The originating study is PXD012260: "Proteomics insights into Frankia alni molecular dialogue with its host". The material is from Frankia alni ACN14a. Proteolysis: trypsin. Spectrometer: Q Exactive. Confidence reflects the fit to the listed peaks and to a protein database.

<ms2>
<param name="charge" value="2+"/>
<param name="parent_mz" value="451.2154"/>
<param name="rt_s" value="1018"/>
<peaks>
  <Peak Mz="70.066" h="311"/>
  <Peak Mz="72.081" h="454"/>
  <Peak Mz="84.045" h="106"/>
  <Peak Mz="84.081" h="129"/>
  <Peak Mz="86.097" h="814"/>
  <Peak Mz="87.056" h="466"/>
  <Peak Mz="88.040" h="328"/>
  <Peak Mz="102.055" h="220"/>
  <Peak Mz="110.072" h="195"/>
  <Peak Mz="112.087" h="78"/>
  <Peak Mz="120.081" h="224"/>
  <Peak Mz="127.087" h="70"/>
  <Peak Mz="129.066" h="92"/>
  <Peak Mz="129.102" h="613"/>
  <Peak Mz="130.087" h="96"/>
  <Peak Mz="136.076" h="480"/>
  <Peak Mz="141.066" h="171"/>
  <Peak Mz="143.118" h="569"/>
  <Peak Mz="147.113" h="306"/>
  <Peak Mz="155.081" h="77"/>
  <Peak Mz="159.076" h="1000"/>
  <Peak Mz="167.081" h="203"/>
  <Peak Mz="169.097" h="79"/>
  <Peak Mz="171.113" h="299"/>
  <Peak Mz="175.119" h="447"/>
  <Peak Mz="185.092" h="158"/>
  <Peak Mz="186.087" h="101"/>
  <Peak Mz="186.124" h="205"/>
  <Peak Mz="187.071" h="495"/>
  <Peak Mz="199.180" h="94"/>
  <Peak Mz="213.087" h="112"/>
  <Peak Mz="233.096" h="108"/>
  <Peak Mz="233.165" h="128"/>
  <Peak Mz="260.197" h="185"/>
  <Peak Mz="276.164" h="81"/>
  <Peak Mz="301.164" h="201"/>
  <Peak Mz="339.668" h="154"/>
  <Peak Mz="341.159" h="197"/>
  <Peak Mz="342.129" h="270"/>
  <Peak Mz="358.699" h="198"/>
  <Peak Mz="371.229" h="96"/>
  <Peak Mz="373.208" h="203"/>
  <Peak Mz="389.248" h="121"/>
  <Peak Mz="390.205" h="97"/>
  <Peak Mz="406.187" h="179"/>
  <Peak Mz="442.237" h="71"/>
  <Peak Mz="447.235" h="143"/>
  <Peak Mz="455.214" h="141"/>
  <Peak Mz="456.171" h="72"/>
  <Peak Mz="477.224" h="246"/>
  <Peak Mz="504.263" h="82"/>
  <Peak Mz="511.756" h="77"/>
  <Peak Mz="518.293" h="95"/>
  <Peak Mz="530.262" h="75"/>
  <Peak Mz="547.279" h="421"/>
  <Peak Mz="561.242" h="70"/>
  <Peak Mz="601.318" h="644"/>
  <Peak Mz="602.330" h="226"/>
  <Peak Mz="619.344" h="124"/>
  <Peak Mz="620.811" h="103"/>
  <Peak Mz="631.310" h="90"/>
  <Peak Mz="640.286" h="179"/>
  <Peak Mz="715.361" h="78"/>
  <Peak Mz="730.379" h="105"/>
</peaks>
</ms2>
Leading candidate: DANPDEIK - 0.99
Precursor mass error: -2.9 ppm
Intensity explained: 47%
Bonds covered: 5 of 7
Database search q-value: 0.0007
Protein match: Halogenase (FRAAL4634, Q0RGW0)
Position in protein: 380-387
Protein's organism: Frankia alni
Precursor neutral mass: 900.416 Da
Fragment annotation: 70.066 is P immonium; 84.045 is E-H2O immonium; 84.081 is K-NH3 immonium; 86.097 is L/I immonium; 87.056 is N immonium; 88.040 is a1; 102.055 is E immonium; 129.102 is y1-H2O; 130.087 is y1-NH3; 147.113 is y1; 159.076 is a2; 187.071 is b2; 260.197 is y2; 301.164 is y5++; 342.129 is PDE internal; 371.229 is y3-H2O; 455.214 is PDEI internal; 456.171 is NPDE internal; 504.263 is y4; 601.318 is y5; 715.361 is y6